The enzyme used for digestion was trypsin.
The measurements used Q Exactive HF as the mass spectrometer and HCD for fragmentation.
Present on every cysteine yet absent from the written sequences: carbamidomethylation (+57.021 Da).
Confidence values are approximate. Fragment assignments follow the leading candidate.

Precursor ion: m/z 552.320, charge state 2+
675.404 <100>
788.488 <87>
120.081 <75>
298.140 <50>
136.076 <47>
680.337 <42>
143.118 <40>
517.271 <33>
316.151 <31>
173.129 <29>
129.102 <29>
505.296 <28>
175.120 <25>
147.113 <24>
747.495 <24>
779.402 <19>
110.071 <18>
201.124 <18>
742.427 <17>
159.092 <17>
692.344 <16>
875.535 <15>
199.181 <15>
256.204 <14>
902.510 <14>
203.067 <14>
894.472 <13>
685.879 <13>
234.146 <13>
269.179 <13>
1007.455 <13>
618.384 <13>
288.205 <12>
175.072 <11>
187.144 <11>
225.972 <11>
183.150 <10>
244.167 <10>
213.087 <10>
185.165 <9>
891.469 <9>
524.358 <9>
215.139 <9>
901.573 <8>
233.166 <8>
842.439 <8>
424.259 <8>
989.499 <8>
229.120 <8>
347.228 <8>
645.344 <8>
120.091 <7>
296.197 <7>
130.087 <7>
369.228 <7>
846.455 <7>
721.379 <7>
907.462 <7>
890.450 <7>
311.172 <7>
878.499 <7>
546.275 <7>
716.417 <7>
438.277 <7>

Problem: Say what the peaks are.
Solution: 129.102 y1-H2O, 130.087 y1-NH3, 147.113 y1, 175.072 a2, 203.067 b2, 234.146 y2, 298.140 b3-H2O, 316.151 b3, 347.228 y3, 505.296 y5, 618.384 y6, 675.404 y7, 788.488 y8, 901.573 y9

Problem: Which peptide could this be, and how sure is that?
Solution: DSILGIGTISK
Conf.: 99%

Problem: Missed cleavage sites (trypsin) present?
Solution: No.

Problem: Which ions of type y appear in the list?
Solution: y1, y2, y3, y5, y6, y7, y8 and y9.